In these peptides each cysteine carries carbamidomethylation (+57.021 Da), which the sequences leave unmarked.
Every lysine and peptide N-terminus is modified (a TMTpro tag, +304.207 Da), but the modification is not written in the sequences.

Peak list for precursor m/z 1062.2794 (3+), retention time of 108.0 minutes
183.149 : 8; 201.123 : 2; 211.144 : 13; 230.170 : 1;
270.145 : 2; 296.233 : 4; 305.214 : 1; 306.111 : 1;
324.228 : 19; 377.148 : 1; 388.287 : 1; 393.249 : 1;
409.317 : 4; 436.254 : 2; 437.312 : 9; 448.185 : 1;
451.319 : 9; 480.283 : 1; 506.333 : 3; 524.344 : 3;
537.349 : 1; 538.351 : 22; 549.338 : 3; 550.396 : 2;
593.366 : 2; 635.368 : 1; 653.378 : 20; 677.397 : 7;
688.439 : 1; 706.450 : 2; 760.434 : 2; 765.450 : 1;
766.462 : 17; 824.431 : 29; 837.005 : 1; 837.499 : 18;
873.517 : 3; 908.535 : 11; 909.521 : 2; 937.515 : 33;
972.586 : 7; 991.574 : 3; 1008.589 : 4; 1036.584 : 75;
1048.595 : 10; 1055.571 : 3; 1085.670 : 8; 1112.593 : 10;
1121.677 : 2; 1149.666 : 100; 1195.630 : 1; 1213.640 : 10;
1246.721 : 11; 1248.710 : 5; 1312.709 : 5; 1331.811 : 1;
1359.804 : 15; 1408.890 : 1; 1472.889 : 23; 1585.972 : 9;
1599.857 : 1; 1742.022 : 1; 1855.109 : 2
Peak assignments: {"451.319": "y1 +K", "538.351": "y2 +S", "653.378": "y3 +D", "766.462": "y4 +L", "837.499": "y5 +A", "908.535": "y6 +A", "1055.571": "y7 +M(ox)", "1112.593": "y8 +G", "1213.640": "y9 +T", "1312.709": "y10 +V", "1599.857": "y13 +SSL", "436.254": "b1 +M", "549.338": "b2 +L", "677.397": "b3 +Q", "824.431": "b4 +M(ox)", "937.515": "b5 +L", "1036.584": "b6 +V", "1149.666": "b7 +L", "1246.721": "b8 +P", "1359.804": "b9 +L", "1472.889": "b10 +I", "1585.972": "b11 +I", "635.368": "y3-H2O", "991.574": "y7-CH4SO", "1048.595": "y8-CH4SO", "1195.630": "y9-H2O", "1248.710": "y10-CH4SO", "760.434": "b4-CH4SO", "873.517": "b5-CH4SO", "972.586": "b6-CH4SO", "1085.670": "b7-CH4SO", "1408.890": "b10-CH4SO", "1742.022": "b13-H2O", "1855.109": "b14-H2O", "909.521": "a5", "1008.589": "a6", "1121.677": "a7", "1331.811": "a9", "183.149": "LP-CO internal", "201.123": "IS internal", "211.144": "LP internal", "306.111": "TGM(ox) internal", "324.228": "LPL internal", "377.148": "TGM(ox)A internal", "437.312": "LPLI internal", "524.344": "PLIIS internal", "305.214": "intact tag"}
Interpretation: MLQM(ox)LVLPLIISSLVTGM(ox)AALDSK (0.99)
Mass error: -0.6 ppm
Bonds covered: 21 of 23
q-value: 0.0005

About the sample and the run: Origin (species): Rattus norvegicus. Recorded for this sample: material: hippocampus; time: aged (70 weeks old at start); tmt mix: ethanol gavage and water gavage rats; fraction: 19. The sample was digested using trypsin. Measured on Q Exactive HF.